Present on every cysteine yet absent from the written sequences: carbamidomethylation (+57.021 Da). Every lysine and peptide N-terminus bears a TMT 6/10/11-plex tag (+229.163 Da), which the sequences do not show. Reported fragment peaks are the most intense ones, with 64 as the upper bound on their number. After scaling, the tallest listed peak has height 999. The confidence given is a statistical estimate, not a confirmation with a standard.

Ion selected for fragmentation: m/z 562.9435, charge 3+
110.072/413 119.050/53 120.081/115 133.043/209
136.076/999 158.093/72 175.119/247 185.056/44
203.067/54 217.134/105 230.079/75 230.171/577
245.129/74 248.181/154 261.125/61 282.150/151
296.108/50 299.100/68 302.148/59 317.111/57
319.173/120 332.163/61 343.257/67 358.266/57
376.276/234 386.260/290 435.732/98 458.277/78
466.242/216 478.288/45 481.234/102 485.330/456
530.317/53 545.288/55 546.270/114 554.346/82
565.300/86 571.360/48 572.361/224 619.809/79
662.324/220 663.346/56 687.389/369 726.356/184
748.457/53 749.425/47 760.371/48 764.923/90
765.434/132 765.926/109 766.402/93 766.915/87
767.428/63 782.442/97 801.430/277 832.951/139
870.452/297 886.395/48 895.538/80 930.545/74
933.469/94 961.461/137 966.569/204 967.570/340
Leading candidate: GVVSDNCYPFSGR
Probability: 99%
Not ruled out: none found
Elemental formula: C70[13C]4H112N19[15N]O23S; Calculated mass: 1685.8034 Da; Precursor mass error: +3.1 ppm; Explained intensity: 60%; Protein match: Tubulointerstitial nephritis antigen-like (Tinagl1, Q9EQT5); Position in protein: 285-297; Species: Rattus norvegicus
Fragment ions: 120.081 (imm(F)); 133.043 (imm(C(cam))); 136.076 (imm(Y)); 158.093 (y1-NH3); 175.119 (y1); 185.056 (int SD-H2O); 203.067 (int SD); 217.134 (int PF-CO); 230.079 (int DN); 230.171 (whole tag); 245.129 (int PF); 261.125 (int YP); 282.150 (y5^2+); 299.100 (int SDN-H2O); 302.148 (y3-NH3); 317.111 (int SDN); 319.173 (y3); 332.163 (int PFS); 358.266 (a2); 386.260 (b2); 466.242 (y4); 485.330 (b3); 545.288 (y5-H2O); 546.270 (y5-NH3); 554.346 (b4-H2O); 572.361 (b4); 687.389 (b5); 726.356 (y6); 801.430 (b6); 886.395 (y7); 933.469 (a7); 961.461 (b7)

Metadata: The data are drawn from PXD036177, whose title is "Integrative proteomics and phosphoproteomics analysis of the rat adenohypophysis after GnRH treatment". Origin (species): Rattus norvegicus. Experimental condition: material: adenohypophysis; multiplexed conditions: negative control and GnRH (gonadorelin) treated. The enzyme used for digestion was trypsin. Recorded with HCD fragmentation (instrument: Q Exactive HF).